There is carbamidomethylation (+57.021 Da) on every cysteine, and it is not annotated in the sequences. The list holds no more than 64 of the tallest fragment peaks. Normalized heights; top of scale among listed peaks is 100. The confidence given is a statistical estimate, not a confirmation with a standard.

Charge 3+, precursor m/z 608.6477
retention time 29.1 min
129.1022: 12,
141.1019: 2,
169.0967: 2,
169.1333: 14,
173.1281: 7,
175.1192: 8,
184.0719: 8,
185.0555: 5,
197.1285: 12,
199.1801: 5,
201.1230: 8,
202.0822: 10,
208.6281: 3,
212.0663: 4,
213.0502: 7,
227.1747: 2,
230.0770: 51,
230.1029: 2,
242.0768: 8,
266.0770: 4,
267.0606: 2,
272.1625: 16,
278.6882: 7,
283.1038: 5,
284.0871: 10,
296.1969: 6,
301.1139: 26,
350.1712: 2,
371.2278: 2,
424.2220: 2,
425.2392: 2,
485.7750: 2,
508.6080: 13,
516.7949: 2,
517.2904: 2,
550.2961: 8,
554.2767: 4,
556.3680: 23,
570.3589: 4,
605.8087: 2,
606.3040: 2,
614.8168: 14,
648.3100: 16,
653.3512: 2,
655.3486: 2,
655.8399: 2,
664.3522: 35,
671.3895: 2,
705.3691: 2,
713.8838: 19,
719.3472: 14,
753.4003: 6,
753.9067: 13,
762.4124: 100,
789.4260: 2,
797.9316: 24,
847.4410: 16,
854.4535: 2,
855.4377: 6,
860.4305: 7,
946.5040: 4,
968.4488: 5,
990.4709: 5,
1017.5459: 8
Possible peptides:
  NDAPVVEEVAEDKRPR (near certain)
PTMs: none; Chemical formula: C76H126N24O28; Calculated monoisotopic mass: 1822.9173 Da; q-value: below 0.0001; Stretches of unproven order: V9-E11, K13-P15
Peak identities:
* 175.1192 = y1
* 556.3680 = y4
* 278.6882 = y4 2+
* 671.3895 = y5
* 485.7750 = y8 2+
* 550.2961 = y9 2+
* 614.8168 = y10 2+
* 664.3522 = y11 2+
* 713.8838 = y12 2+
* 762.4124 = y13 2+
* 508.6080 = y13 3+
* 797.9316 = y14 2+
* 855.4377 = y15 2+
* 230.0770 = b2
* 301.1139 = b3
* 854.4535 = y7-NH3
* 605.8087 = y10-H2O 2+
* 606.3040 = y10-NH3 2+
* 655.3486 = y11-H2O 2+
* 655.8399 = y11-NH3 2+
* 705.3691 = y12-NH3 2+
* 753.4003 = y13-H2O 2+
* 212.0663 = b2-H2O
* 213.0502 = b2-NH3
* 283.1038 = b3-H2O
* 284.0871 = b3-NH3
* 202.0822 = a2
* 141.1019 = AP-CO internal
* 169.0967 = AP internal
* 169.1333 = PV-CO internal
* 197.1285 = PV internal
* 296.1969 = PVV internal
* 425.2392 = PVVE internal
* 653.3512 = PVVEEV internal
Further peaks fit a co-eluting peptide: TVAVKAPGFGDR, charge 2, m/z 609.34; its peaks: b2 201.1230, b3 272.1625, b4 371.2278, b6 570.3589, y6 648.3100, y7 719.3472, y8 847.4410, y9 946.5040, y10 1017.5459

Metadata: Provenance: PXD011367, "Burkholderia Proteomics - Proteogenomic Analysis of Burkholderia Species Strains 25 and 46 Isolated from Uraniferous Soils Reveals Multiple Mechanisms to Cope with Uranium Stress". The sample material stems from Burkholderia sp. H5.7(2011). Sample conditions: strain: SRS-46; genome: SAMN08567954; material: cells; treatment: uranyl nitrate; dose: 1000 µM uranium; time: 1 day; medium: 4 M medium with 0.04% yeast extract. Protease: trypsin. Data were collected on Q Exactive.